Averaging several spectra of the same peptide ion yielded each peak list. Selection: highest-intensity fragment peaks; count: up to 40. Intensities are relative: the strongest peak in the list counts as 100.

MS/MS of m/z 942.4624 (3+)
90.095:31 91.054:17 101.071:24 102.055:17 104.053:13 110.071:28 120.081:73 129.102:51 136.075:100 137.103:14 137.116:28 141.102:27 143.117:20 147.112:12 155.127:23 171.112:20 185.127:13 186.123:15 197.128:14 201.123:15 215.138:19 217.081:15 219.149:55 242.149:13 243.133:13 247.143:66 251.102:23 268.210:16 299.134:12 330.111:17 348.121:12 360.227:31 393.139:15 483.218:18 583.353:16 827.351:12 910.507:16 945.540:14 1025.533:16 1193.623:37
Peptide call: FVLLTSGATVADYN(+0.98)DAPADAQQSEVLK(+0.98)
Chance of being right: 25%
Alternatives: FVLLTSGATVADYNDAPADAQ(+0.98)QSEVLK(+0.98) (prob. 15%); FVLLTSGATVADYNDAPADAQQ(+0.98)SEVLK(+0.98) (prob. 15%); other (prob. 45%)
These differ only in where the modification sits.
What each peak is under the best match:
90.095 31 ?
91.054 17 ?
101.071 24 immonium Q
102.055 17 immonium E
104.053 13 ?
110.071 28 ?
120.081 73 immonium F
129.102 51 ?
136.075 100 immonium Y
137.103 14 ?
137.116 28 ?
141.102 27 ?
143.117 20 ?
147.112 12 ?
155.127 23 ?
171.112 20 ?
185.127 13 ?
186.123 15 ?
197.128 14 ?
201.123 15 ?
215.138 19 ?
217.081 15 ?
219.149 55 a2
242.149 13 ?
243.133 13 ?
247.143 66 b2
251.102 23 ?
268.210 16 ?
299.134 12 ?
330.111 17 ?
348.121 12 ?
360.227 31 b3
393.139 15 ?
483.218 18 int(PADAQ)
583.353 16 ?
827.351 12 ?
910.507 16 ?
945.540 14 ?
1025.533 16 ?
1193.623 37 ?

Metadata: The biological source of the sample is Escherichia coli. Method used for fragmentation: HCD.